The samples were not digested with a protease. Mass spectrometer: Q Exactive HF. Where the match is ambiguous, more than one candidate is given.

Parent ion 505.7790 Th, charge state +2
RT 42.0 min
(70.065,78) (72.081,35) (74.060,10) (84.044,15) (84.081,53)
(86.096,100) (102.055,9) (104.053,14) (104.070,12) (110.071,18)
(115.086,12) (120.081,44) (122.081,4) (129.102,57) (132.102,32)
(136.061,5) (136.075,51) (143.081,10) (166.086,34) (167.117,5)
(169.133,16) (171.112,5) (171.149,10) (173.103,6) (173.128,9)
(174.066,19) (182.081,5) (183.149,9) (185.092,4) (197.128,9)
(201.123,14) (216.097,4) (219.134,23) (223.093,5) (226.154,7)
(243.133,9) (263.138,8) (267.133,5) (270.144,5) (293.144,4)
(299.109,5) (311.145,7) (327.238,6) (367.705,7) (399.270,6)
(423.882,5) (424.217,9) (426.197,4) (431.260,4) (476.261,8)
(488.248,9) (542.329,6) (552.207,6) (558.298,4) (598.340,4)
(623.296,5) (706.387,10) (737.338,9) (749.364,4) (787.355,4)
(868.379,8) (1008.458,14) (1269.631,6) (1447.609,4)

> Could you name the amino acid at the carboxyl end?
Leucine or isoleucine, symbol L/I.

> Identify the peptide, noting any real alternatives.
1) KVVSQYSSL: 98%

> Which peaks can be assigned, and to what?
imm(L/I) at 86.096; imm(K-NH3) at 84.081; imm(Y) at 136.075; imm(V) at 72.081; y1 at 132.102; y2 at 219.134; imm(Q-NH3) at 84.044; y2-H2O at 201.123; b3 at 327.238; b5 at 542.329

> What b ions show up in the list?
b3 and b5.

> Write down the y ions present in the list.
y1 and y2.